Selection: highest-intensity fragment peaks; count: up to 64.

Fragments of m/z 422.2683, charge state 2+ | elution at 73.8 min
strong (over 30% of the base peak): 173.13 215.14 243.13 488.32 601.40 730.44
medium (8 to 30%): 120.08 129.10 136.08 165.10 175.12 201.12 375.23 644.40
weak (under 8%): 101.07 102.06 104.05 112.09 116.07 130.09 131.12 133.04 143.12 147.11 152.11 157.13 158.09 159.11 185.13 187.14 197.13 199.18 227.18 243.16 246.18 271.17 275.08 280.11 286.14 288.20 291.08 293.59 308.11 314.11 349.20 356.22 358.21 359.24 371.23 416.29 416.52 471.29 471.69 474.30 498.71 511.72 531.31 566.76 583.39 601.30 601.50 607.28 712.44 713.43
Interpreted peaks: y1+ +R (175.12) | y2+ +I (288.20) | y3+ +S (375.23) | y4+ +L (488.32) | y5+ +I (601.40) | y6+ +E (730.44) | b2+ +LE (243.13) | b3+ +I (356.22) | y1-NH3+ (158.09) | y2-NH3+ (271.17) | y3-NH3+ (358.21) | y4-NH3+ (471.29) | y6-H2O+ (712.44) | a2+ (215.14) | int(LS-CO) (173.13) | int(IL-CO) (199.18) | int(LS) (201.12) | int(IL) (227.18) | E immonium (102.06) | R-NH3 immonium (112.09)
Candidate peptides:
  LEILSIR (99%)
Precursor error: -0.6 ppm; Explained intensity: 69%; Cleavages seen: 6 of 6; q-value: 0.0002; Order taken from the database: none

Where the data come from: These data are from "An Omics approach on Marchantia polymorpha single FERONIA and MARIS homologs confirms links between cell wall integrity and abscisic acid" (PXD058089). The material is from Marchantia polymorpha. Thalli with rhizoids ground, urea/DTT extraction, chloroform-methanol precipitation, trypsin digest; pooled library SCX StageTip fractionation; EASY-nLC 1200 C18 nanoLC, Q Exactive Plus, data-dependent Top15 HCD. The sample: run type: fraction series; material: thallus with rhizoids; pooled conditions: Tak-1, Tak-2, Mpfer-1, Mpmri-1; extract: strong cation exchange fractionation; fraction: SCX fraction 8. The proteins underwent trypsin digestion. Instrument and fragmentation method: Q Exactive Plus, HCD.